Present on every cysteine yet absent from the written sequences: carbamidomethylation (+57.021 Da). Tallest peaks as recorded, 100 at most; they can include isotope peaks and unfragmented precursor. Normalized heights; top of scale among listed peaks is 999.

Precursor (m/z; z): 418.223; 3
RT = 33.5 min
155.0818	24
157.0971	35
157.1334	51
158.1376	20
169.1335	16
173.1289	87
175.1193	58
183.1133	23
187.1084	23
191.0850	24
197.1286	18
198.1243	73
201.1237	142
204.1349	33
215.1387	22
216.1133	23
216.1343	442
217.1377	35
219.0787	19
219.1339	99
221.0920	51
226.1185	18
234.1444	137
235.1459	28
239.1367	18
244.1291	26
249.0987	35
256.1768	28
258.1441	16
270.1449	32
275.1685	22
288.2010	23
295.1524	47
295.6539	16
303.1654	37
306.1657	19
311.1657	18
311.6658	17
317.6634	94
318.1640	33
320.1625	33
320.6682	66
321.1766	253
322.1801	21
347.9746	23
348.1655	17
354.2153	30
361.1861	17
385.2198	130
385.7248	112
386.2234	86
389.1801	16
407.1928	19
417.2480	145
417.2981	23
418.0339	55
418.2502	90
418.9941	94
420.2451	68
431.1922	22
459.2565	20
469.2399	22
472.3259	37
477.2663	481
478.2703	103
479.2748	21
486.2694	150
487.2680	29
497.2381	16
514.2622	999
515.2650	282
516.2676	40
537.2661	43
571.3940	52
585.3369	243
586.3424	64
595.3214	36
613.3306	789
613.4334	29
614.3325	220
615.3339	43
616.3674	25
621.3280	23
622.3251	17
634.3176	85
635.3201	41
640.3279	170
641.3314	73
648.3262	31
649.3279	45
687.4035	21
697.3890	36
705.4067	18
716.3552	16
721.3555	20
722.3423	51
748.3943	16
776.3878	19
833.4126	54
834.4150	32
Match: RVEEVYGVSKS (almost certain)
Calculated monoisotopic mass: 1251.6459 Da; Matched intensity: 69%; Cleavages seen: 8 of 10; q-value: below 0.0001; Protein: Uncharacterized protein (aq_374, O66697); Location: 347-357; Measured neutral mass: 1251.647 Da
Annotation: y2 at 234.1444, y3 at 321.1766, y4 at 420.2451, y5 at 477.2663, y5²⁺ at 239.1367, y6 at 640.3279, y6²⁺ at 320.6682, b2 at 256.1768, b3 at 385.2198, b4 at 514.2622, b5 at 613.3306, b6 at 776.3878, b7 at 833.4126, y2-H2O at 216.1343, y3-H2O at 303.1654, y5-H2O at 459.2565, b4-NH3 at 497.2381, b5-H2O at 595.3214, a4 at 486.2694, a5 at 585.3369, a6 at 748.3943, internal-GV at 157.0971, internal-VS at 187.1084, internal-YG at 221.0920, internal-GVS-H2O at 226.1185, internal-GVS at 244.1291, internal-VYG at 320.1625, internal-YGVS at 407.1928, y2-H2O 13C at 217.1377, y2 13C at 235.1459, y3 13C at 322.1801, y5 13C at 478.2703, y5 13C2 at 479.2748, a4 13C at 487.2680, b4 13C at 515.2650, b4 13C2 at 516.2676, a5 13C at 586.3424, b5 13C at 614.3325, b5 13C2 at 615.3339, y6 13C at 641.3314, b7 13C at 834.4150

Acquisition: organism=Aquifex aeolicus. Experimental condition: strain: VF5; material: cells; medium: SME mineral medium with H2/CO2 and thiosulfate; time: late exponential phase; extract: soluble fraction. Protease: trypsin. Fragmentation: HCD; instrument: Q Exactive.